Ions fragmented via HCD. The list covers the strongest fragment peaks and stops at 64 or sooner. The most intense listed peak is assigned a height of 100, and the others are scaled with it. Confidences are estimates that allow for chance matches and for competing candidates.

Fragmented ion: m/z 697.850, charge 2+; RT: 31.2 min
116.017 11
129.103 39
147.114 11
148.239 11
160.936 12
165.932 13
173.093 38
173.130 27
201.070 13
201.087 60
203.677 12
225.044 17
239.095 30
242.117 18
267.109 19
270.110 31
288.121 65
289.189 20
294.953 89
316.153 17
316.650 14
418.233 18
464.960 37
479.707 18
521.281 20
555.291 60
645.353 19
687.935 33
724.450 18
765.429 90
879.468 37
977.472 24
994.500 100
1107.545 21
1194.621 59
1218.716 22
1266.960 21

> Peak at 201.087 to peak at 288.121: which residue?
The distance between the peaks is 87.034, which fits the residue mass of serine (S), 87.032.

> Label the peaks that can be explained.
129.103 y1-H2O; 147.114 y1; 173.093 a2; 201.087 b2; 267.109 HE internal; 270.110 b3-H2O; 288.121 b3; 289.189 y3; 316.153 SID internal; 418.233 y4; 555.291 y5; 765.429 y7; 879.468 y8; 977.472 b9; 994.500 y9; 1194.621 y11

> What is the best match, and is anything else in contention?
AESIDNPLHEAAK, 99%

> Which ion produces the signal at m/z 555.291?
Assignment for m/z 555.291: y5, i.e. the last 5 residues (HEAAK), charge 1+.

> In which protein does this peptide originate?
Osteoclast-stimulating factor 1 (OSTF1, Q92882), residues 70 to 82.

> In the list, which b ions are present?
b2, b3 and b9.